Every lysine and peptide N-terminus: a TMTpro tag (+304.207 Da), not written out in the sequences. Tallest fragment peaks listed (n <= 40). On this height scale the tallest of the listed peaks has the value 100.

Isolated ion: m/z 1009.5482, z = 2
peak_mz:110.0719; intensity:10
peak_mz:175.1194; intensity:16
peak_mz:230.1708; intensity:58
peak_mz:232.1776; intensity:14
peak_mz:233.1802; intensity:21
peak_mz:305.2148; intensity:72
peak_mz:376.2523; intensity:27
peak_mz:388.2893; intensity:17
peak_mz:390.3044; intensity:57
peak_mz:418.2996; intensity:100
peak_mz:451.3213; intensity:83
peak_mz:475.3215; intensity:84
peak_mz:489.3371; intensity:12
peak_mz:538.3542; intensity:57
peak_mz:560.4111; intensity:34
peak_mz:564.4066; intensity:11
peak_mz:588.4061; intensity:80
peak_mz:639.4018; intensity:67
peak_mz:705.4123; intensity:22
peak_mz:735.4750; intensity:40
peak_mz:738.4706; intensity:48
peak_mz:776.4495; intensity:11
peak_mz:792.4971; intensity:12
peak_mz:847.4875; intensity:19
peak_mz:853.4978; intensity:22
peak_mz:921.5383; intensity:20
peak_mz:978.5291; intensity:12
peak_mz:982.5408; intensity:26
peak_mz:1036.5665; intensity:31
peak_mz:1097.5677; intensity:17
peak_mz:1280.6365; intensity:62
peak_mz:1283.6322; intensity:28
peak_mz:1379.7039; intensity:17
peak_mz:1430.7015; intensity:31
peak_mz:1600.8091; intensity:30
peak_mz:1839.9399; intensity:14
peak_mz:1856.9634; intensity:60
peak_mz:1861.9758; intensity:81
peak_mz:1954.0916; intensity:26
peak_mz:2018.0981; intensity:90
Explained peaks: y1 at 451.3213, y2 at 538.3542, y3 at 639.4018, y4 at 738.4706, y5 at 853.4978, y6 at 982.5408, y7 at 1097.5677, y9 at 1283.6322, y10 at 1430.7015, y12 at 1600.8091, b1 at 418.2996, b2 at 475.3215, b3 at 588.4061, b4 at 735.4750, b5 at 792.4971, b6 at 921.5383, b7 at 1036.5665, b9 at 1280.6365, b10 at 1379.7039, a1 at 390.3044, a3 at 560.4111, prec at 2018.0981, whole tag at 305.2148
Peptide matches:
#1 IGIFGQ(deam)DEDVTSK [99%]
Formula: C77[13C]14H146N16[15N]4O30
Calculated mass: 2017.0865 Da
Precursor mass error: -2.3 ppm
Source protein: Sarcoplasmic/endoplasmic reticulum calcium ATPase 2 (ATP2A2, P16615)
Organism: Homo sapiens
Measured neutral mass: 2017.082 Da
Residues whose order the peaks leave open: none

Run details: Source organism: Homo sapiens. The proteins were cleaved with trypsin. Analysis was carried out on Q Exactive HF-X. Fragments with a clear isotope pattern were recalculated as singly charged ions.